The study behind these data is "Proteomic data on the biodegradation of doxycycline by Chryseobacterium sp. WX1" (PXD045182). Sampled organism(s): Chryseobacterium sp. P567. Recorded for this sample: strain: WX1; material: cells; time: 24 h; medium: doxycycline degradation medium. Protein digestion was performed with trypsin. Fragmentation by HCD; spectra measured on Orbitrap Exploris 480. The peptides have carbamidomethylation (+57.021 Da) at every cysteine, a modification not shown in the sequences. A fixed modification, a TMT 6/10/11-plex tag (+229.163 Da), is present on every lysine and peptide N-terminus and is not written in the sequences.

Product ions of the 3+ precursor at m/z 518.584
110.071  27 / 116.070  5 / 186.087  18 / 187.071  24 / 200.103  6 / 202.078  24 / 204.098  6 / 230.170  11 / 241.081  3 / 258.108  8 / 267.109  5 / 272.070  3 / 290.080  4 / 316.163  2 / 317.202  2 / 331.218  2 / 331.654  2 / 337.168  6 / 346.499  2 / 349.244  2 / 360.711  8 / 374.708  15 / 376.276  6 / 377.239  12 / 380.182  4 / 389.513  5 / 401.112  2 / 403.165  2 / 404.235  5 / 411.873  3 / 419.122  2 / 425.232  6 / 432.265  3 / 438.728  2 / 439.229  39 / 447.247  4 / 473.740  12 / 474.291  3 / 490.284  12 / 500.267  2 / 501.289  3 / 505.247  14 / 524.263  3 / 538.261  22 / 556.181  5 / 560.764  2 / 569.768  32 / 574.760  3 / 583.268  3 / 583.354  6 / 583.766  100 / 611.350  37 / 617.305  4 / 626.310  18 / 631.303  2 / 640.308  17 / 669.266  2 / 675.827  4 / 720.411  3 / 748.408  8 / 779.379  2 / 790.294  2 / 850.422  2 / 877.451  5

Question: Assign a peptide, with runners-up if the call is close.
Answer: FPHHECEIAQG
Chance of being right: 99%
Not ruled out: nothing close

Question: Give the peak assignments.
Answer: 204.098: y2 +QG | 377.239: b1 +F | 474.291: b2 +P | 611.350: b3 +H | 748.408: b4 +H | 374.708: b4^2 | 877.451: b5 +E | 439.229: b5^2 | 583.766: b7^2 +CE | 640.308: b8^2 +I | 675.827: b9^2 +A | 186.087: y2-18 | 187.071: y2-17 | 258.108: y3-17 | 574.760: b7-18^2 | 631.303: b8-18^2 | 349.244: a1 | 583.354: a3 | 720.411: a4 | 200.103: int. AQ | 267.109: int. HE | 272.070: int. EC-18 | 290.080: int. EC | 401.112: int. ECE-18 | 403.165: int. CEI | 419.122: int. ECE | 556.181: int. HECE | 790.294: int. PHHECE | 110.071: imm(H) | 230.170: tag ion

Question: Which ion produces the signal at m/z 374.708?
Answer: m/z 374.708 is identified as b4^2, representing the first 4 residues (FPHH), charge 2+.

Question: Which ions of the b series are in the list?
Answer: b1, b2, b3, b4, b5, b7, b8 and b9.

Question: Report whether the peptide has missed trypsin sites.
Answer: None.